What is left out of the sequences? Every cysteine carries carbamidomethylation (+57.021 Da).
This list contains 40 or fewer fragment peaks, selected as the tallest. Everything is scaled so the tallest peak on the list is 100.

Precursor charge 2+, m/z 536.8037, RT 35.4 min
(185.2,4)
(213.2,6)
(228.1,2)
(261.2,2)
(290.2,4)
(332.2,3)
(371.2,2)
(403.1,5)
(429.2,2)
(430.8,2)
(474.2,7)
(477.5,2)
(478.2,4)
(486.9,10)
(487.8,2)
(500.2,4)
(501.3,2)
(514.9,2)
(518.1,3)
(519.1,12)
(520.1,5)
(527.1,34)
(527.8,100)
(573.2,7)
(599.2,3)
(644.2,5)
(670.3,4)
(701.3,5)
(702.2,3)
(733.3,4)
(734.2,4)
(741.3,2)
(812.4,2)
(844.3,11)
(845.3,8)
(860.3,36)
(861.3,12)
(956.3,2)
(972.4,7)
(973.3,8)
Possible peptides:
1. VISEAVAAAGGK [high]
Error: +0.4 ppm | From protein: Xanthine dehydrogenase FAD-binding subunit (xdhB, Q8X6C5) | Measured neutral mass: 1071.593 Da | Residues the ladder does not order: S3-E4, G10-K12
Ion assignments:
y3: 261.2
y4: 332.2
y5: 403.1
y6: 474.2
y7: 573.2
y8: 644.2
y10: 860.3
y10++: 430.8
y11++: 486.9
b2: 213.2
b4: 429.2
b5: 500.2
b6: 599.2
b7: 670.3
b8: 741.3
b9: 812.4
a2: 185.2
precursor-H2O++: 527.8
y10 isotope: 861.3

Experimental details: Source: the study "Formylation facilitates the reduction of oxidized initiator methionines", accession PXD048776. organism=Escherichia coli. Recorded for this sample: method: C18 nanoLC, Orbitrap Fusion Lumos, positive mode, DDA CID. Enzyme: trypsin. Fragmentation method: CID. Fragment tolerance: 0.5 m/z.